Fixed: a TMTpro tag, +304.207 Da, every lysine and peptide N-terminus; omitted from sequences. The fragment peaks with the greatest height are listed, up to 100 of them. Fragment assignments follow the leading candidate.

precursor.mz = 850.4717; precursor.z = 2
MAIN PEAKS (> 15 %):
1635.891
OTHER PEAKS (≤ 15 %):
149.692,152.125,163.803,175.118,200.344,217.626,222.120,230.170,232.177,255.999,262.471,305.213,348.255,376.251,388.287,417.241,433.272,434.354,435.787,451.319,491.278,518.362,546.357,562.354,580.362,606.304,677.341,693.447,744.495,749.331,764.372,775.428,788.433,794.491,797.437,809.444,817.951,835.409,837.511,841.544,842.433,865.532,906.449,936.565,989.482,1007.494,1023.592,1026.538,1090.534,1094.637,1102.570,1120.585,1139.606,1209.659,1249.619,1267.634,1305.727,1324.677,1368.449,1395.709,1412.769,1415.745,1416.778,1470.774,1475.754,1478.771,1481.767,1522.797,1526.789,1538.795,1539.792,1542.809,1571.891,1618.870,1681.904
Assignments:
- 451.319: y1 +K
- 580.362: y2 +E
- 693.447: y3 +I
- 794.491: y4 +T
- 865.532: y5 +A
- 433.272: y5++
- 936.565: y6 +A
- 1023.592: y7 +S
- 1094.637: y8 +A
- 1209.659: y9 +D
- 1324.677: y10 +D
- 376.251: b1 +A
- 491.278: b2 +D
- 606.304: b3 +D
- 677.341: b4 +A
- 764.372: b5 +S
- 835.409: b6 +A
- 906.449: b7 +A
- 1007.494: b8 +T
- 1120.585: b9 +I
- 1249.619: b10 +E
- 562.354: y2-H2O
- 989.482: b8-H2O
- 1102.570: b9-H2O
- 348.255: a1
- 305.213: tag ion
Candidate: ADDASAATIEK
Chance of being right: 0.99
Modifications: only the fixed ones; Calculated mass: 1698.9285 Da; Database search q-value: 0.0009; Stretches of unproven order: none

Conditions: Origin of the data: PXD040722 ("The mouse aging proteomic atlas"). Species of origin: Mus musculus. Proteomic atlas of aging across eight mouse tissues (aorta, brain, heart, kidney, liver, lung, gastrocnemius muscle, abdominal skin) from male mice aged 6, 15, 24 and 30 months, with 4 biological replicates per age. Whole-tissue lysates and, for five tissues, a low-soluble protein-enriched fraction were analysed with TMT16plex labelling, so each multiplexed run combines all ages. Recorded for this sample: strain: C57BL/6J; genotype: wild type; mixed in run: ages 6, 15, 24 and 30 months. The proteins underwent trypsin digestion. For these measurements the instrument was Orbitrap Fusion Lumos.